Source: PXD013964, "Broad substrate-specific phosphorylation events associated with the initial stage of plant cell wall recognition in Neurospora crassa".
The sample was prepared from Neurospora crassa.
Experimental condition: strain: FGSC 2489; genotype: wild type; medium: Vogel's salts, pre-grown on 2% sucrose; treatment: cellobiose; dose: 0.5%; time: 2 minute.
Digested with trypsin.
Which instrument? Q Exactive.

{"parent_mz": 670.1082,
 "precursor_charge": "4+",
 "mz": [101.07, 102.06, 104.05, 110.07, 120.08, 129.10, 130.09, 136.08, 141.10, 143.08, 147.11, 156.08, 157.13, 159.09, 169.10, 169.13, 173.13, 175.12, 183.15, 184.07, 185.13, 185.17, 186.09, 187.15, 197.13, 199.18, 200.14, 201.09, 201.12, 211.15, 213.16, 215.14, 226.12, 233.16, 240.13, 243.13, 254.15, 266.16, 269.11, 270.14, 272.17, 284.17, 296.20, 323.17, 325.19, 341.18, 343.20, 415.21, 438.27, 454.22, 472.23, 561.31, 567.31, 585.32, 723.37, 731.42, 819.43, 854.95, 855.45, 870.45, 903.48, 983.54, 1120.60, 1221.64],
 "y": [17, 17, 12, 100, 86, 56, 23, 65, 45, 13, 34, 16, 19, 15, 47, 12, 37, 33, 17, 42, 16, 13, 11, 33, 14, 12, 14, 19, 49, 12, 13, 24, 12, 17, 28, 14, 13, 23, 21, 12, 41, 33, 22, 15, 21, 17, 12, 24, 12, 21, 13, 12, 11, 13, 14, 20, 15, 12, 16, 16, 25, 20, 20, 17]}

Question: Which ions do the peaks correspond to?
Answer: 102.06 = Imm-E; 104.05 = Imm-M; 110.07 = Imm-H; 129.10 = y1-H2O; 130.09 = y1-NH3; 147.11 = y1; 173.13 = a2; 201.12 = b2; 240.13 = PAA internal; 266.16 = y2-H2O; 284.17 = y2; 296.20 = b3-H2O; 341.18 = PAAT internal; 343.20 = SIAA internal; 415.21 = y3; 438.27 = b5-H2O; 567.31 = b6-H2O; 585.32 = b6; 819.43 = y14^2; 854.95 = y15^2; 855.45 = y24^3; 870.45 = y7; 903.48 = y16^2; 983.54 = y8; 1120.60 = y9; 1221.64 = y10

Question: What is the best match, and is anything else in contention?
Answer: LSIAAESSIPAATMLTHLDNIIMHK
How sure: 0.99
Runners-up: -

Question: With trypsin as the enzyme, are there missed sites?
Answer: Missed sites: 0.

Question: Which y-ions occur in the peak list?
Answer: y1, y2, y3, y7, y8, y9, y10, y14, y15, y16 and y24.

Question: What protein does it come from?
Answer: Aspartate--tRNA ligase, cytoplasmic (NCU00915, Q7SFD2), residues 247 to 271.

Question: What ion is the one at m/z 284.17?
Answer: m/z 284.17 is labelled y2, which refers to the last 2 residues (HK), charge 1+.